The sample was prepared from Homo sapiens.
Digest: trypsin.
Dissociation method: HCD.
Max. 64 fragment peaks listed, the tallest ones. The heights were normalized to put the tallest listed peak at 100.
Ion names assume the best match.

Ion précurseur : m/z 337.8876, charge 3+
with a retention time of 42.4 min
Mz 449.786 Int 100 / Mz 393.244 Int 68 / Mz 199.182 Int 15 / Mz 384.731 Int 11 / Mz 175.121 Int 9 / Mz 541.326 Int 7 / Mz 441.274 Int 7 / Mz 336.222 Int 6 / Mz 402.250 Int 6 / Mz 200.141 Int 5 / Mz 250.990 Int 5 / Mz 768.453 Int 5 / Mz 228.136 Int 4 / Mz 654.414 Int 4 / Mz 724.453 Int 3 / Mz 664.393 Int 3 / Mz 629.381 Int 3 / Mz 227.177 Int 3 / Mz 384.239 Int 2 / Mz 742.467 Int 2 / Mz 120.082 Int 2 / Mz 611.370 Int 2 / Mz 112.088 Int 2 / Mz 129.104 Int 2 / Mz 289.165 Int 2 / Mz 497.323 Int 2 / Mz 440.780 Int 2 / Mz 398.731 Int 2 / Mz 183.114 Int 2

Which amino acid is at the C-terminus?
That is arginine (R).

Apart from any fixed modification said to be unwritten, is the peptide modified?
None.

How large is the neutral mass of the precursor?
1010.641 Da = 3 × (m/z − 1.00728).

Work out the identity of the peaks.
immonium R-17: 112.088
y1: 175.121
a2: 199.182
internal-LN-28: 200.141
b2: 227.177
internal-LN: 228.136
y2: 289.165
y5^2: 336.222
y3-18: 384.239
y6-17^2: 384.731
y6^2: 393.244
y3: 402.250
y7-17^2: 441.274
y7^2: 449.786
internal-LNIR: 497.323
y4-17: 541.326
y5-17: 654.414
y6-17: 768.453

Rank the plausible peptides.
LLNIRLNR - confident, 99%

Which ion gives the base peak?
The ion at m/z 449.786 is y7^2, corresponding to the last 7 residues (LNIRLNR), charge 2+.

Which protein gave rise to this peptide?
BRI3-binding protein (BRI3BP, Q8WY22), residues 233 to 240.